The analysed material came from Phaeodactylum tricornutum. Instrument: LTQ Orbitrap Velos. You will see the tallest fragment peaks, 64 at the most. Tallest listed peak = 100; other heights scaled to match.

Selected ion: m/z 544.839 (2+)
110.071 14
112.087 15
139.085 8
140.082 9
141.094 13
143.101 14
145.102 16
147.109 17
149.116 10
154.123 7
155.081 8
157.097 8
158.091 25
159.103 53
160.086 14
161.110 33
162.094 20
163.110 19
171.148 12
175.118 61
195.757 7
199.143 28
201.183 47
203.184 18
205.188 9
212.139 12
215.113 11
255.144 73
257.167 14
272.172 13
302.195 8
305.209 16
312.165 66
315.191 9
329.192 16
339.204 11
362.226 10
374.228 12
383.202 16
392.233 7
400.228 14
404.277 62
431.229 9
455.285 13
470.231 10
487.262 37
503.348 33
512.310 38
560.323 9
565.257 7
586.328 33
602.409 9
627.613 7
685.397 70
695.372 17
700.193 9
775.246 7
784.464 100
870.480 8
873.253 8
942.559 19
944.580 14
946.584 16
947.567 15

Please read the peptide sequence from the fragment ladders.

With m/z 544.839 and charge 2+, the precursor has a neutral mass of 1087.663 Da.

y ladder as read from the C-terminus, with water plus a proton (19.018) as the base:
y1 175.118: +156.100 = R
y2 272.172: +97.054 = P
y3 329.192: +57.020 = G
y4 400.228: +71.036 = A
y5 487.262: +87.034 = S
y6 586.328: +99.066 = V
y7 685.397: +99.069 = V
Last y ion to MH+: 403.27 = V with the terminal +304.21

Reading from the N-terminal end, the b series starts at a proton (1.007):
b1 404.277: +403.270 = V with the terminal +304.21
b2 503.348: +99.071 = V
b3 602.409: +99.061 = V

Assigned peptide (+304.21)-VVVSAGPR, theoretical mass 1087.666 Da.

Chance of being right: 0.99
Peaks accounted for:
y1 175.118
y2 272.172
y3 329.192
y4 400.228
y5 487.262
y6 586.328
y7 685.397
b1 404.277
b2 503.348
b3 602.409
y1-NH3 158.091
y2-NH3 255.144
y3-NH3 312.165
y4-NH3 383.202
y5-NH3 470.231
int. GP 155.081
int. VV-CO 171.148
int. VV 199.143
Imm-R-NH3 112.087
tag ion 305.209